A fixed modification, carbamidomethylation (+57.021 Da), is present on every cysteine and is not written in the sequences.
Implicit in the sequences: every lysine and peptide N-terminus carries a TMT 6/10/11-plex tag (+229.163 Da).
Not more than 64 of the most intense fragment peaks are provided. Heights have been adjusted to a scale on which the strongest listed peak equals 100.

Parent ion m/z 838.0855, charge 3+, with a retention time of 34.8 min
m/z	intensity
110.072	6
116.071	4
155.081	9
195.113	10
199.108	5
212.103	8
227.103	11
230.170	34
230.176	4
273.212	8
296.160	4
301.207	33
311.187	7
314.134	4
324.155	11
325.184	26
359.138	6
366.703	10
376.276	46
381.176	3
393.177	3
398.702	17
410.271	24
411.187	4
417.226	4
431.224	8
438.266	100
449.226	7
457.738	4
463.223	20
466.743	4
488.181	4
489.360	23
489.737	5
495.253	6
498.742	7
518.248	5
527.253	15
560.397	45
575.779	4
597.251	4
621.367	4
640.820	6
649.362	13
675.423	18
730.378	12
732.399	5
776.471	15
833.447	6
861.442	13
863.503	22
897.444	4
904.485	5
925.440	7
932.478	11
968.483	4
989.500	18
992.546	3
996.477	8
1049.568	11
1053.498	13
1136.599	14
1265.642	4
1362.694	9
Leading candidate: AHPNM(ox)EAGPPESGESTDALK - almost certain, 99%
PTMs: oxidation on M5 | Monoisotopic mass: 2511.2317 Da | Precursor error: +1.2 ppm | Intensity explained: 89% | Bonds covered: 18 of 19 | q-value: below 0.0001 | Protein match: Caspase-4 (CASP4, P49662) | Taxon: Homo sapiens | Observed mass: 2511.235 Da
Matched peaks: immonium H (110.072); int GP (155.081); int PP (195.113); int PE-CO (199.108); int PN (212.103); int PE (227.103); whole tag (230.170); a1 (273.212); b1 (301.207); int PES (314.134); int PPE (324.155); b4++ (325.184); int PNM(ox) (359.138); y1 (376.276); int GPPE (381.176); b5++ (398.702); a2 (410.271); int PPES (411.187); b2 (438.266); b6++ (463.223); int PNM(ox)E (488.181); y2 (489.360); b7-H2O++ (489.737); b7++ (498.742); b8-H2O++ (518.248); b8++ (527.253); y3 (560.397); b9++ (575.779); int PPESGE (597.251); a4 (621.367); b4 (649.362); y4 (675.423); y12++ (730.378); b5-CH4SO (732.399); y5 (776.471); b6-CH4SO (861.442); y6 (863.503); a6 (897.444); b6 (925.440); b7-CH4SO (932.478); a7 (968.483); b8-CH4SO (989.500); y7 (992.546); b7 (996.477); y8 (1049.568); b8 (1053.498); y9 (1136.599); y10 (1265.642); y11 (1362.694)

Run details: Sample source (organism): Homo sapiens. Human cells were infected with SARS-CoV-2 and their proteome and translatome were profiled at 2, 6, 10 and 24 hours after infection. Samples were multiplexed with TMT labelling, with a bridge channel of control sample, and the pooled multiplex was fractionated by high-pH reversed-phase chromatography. Sample details: run type: fraction series; material: cells; fraction: 2. Peptides were generated by digestion with trypsin. Fragmentation: HCD; instrument: Q Exactive HF.